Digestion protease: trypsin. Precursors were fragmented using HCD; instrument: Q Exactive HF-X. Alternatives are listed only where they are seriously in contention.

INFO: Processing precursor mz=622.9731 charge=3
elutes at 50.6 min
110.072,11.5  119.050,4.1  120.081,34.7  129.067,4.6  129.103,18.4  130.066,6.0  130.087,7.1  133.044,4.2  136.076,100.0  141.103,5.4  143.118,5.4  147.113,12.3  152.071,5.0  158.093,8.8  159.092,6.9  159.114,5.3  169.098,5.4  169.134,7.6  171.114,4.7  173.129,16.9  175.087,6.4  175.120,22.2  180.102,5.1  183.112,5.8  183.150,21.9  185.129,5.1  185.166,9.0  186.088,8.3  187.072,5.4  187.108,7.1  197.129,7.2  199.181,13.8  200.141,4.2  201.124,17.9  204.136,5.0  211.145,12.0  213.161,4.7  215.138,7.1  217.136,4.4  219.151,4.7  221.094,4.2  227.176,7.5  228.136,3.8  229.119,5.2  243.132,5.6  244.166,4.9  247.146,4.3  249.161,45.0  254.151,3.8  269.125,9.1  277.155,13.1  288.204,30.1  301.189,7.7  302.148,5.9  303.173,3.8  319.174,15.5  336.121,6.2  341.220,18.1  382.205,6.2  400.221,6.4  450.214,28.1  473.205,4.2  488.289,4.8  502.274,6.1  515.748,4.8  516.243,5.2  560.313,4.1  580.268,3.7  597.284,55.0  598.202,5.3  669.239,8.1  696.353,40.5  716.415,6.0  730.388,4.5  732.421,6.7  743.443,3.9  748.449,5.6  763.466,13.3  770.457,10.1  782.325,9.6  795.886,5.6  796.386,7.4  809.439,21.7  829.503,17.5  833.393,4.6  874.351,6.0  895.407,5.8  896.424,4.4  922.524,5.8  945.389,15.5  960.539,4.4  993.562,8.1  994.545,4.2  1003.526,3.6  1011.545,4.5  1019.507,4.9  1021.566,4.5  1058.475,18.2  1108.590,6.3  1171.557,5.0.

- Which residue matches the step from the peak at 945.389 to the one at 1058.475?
  The separation is 113.086, consistent with leucine or isoleucine (L/I) at residue mass 113.084.

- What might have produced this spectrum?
  YLANC[Carbamidomethyl]HDAIIVFMSGR - 0.99

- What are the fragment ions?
  imm(H) at 110.07 | imm(F) at 120.08 | imm(C(cam)) at 133.04 | imm(Y) at 136.08 | y1-NH3 at 158.09 | y1 at 175.12 | int LA at 185.13 | int IV-CO at 185.17 | int AN at 186.09 | int DA at 187.07 | int II-CO at 199.18 | int IV at 213.16 | int VF-CO at 219.15 | int II at 227.18 | int VF at 247.15 | a2 at 249.16 | b2 at 277.16 | y3-NH3 at 302.15 | y3 at 319.17 | y4 at 450.21 | b8²⁺ at 473.21 | y5 at 597.28 | y6 at 696.35 | y14²⁺ at 795.89 | y14²⁺ 13C at 796.39 | y7 at 809.44 | b7 at 874.35 | y8 at 922.52 | b8 at 945.39 | y9 at 993.56 | b9 at 1058.48 | y10 at 1108.59 | b10 at 1171.56

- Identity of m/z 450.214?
  The ion y4 gives the peak at m/z 450.214; it corresponds to the last 4 residues (MSGR), charge 1+.

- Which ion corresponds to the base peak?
  m/z 136.076, ion imm(Y), the immonium ion of tyrosine.